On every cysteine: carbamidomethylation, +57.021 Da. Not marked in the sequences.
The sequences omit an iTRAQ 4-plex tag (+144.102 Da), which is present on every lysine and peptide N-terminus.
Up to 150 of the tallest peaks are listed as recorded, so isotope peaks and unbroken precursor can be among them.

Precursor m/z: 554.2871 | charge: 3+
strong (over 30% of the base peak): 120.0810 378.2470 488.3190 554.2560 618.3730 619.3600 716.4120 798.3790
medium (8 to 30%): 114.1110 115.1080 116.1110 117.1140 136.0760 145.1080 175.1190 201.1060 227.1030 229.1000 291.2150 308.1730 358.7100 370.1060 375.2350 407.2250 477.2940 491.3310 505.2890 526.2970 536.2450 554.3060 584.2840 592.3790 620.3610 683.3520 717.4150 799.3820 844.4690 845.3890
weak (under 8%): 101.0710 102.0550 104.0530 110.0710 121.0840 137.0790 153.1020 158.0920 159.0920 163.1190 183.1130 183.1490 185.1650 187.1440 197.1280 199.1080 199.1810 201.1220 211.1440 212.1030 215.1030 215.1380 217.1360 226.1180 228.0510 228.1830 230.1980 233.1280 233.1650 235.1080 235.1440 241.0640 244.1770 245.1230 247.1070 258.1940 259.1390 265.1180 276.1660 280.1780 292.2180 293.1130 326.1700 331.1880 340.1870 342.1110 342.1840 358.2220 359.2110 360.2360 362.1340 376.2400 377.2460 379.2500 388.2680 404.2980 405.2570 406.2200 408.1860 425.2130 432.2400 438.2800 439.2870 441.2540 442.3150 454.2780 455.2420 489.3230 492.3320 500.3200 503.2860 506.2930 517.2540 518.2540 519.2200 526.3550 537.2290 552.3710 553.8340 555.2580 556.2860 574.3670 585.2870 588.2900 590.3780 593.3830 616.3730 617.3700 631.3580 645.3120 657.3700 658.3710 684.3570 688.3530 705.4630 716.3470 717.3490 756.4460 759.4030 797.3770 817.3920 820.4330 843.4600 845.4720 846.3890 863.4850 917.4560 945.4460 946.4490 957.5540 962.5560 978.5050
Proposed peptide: YFEVDFPMIVTR
Confidence: confident
Alternatives: nothing close
Mods: only the fixed ones; Formula: C76[13C]3H117N16[15N]O20S; Precursor error: -3.5 ppm; Cleavages seen: 11 of 11; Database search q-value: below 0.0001; Source protein: Leucine carboxyl methyltransferase 1 (Lcmt1, A2RTH5); Residues: 116-127; Observed mass: 1659.839 Da
Fragment assignments: 175.1190 = y1 | 276.1660 = y2 | 375.2350 = y3 | 488.3190 = y4 | 619.3600 = y5 | 716.4120 = y6 | 358.7100 = y6++ | 863.4850 = y7 | 432.2400 = y7++ | 978.5050 = y8 | 308.1730 = b1 | 455.2420 = b2 | 584.2840 = b3 | 683.3520 = b4 | 798.3790 = b5 | 945.4460 = b6 | 158.0920 = y1-NH3 | 259.1390 = y2-NH3 | 280.1780 = a1 | 556.2860 = a3 | 917.4560 = a6 | 183.1130 = internal-VT-H2O | 201.1060 = internal-PM-CO | 201.1220 = internal-VT | 215.1030 = internal-VD | 229.1000 = internal-PM | 342.1840 = internal-PMI | 441.2540 = internal-PMIV | 102.0550 = immonium E | 104.0530 = immonium M | 120.0810 = immonium F | 136.0760 = immonium Y | 145.1080 = whole tag | 114.1110 = tag reporter | 115.1080 = tag reporter | 116.1110 = tag reporter | 117.1140 = tag reporter | 121.0840 = immonium F isotope | 137.0790 = immonium Y isotope | 359.2110 = y6++ isotope | 376.2400 = y3 isotope | 489.3230 = y4 isotope | 585.2870 = b3 isotope | 620.3610 = y5 isotope | 684.3570 = b4 isotope | 717.4150 = y6 isotope | 799.3820 = b5 isotope | 946.4490 = b6 isotope

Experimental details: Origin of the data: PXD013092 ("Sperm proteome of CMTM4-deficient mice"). The sample was prepared from Mus musculus. Sample conditions: material: sperm; itraq mix: Cmtm4 knockout and wild type. Digestion protease: trypsin. Measured on Q Exactive.